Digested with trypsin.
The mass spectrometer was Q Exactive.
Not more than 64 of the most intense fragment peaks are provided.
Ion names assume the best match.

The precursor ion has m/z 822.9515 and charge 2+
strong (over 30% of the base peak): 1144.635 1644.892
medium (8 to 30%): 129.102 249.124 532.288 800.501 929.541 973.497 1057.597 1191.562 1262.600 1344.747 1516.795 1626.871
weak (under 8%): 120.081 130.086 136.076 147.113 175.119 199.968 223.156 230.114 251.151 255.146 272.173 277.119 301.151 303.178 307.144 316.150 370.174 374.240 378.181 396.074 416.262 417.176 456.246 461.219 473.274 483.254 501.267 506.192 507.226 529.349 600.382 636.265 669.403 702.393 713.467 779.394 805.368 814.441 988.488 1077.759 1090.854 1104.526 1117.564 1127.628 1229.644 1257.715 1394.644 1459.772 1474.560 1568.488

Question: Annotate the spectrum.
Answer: [(175.119, "y1"), (303.178, "y2"), (416.262, "y3"), (529.349, "y4"), (600.382, "y5"), (713.467, "y6"), (800.501, "y7"), (929.541, "y8"), (1057.597, "y9"), (1144.635, "y10"), (1257.715, "y11"), (1344.747, "y12"), (1459.772, "y13"), (1516.795, "y14"), (301.151, "b3"), (501.267, "b5"), (1229.644, "b12"), (370.174, "b4-H2O"), (483.254, "b5-H2O"), (473.274, "a5"), (814.441, "precursor-NH3++"), (1644.892, "precursor"), (316.150, "DSL internal")]

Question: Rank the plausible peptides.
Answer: KGDSLSQESLALLQR
Posterior probability: 99%

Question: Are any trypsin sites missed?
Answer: The sequence shows 1: after K1.

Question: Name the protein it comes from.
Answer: DUF192 domain-containing protein (FUT82_03985, A0A0B7GUU3, Treponema phagedenis), residues 137 to 151.

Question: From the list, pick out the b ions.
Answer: b3, b5 and b12.

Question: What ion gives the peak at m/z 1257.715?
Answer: At m/z 1257.715: y11, corresponding to the last 11 residues (LSQESLALLQR), charge 1+.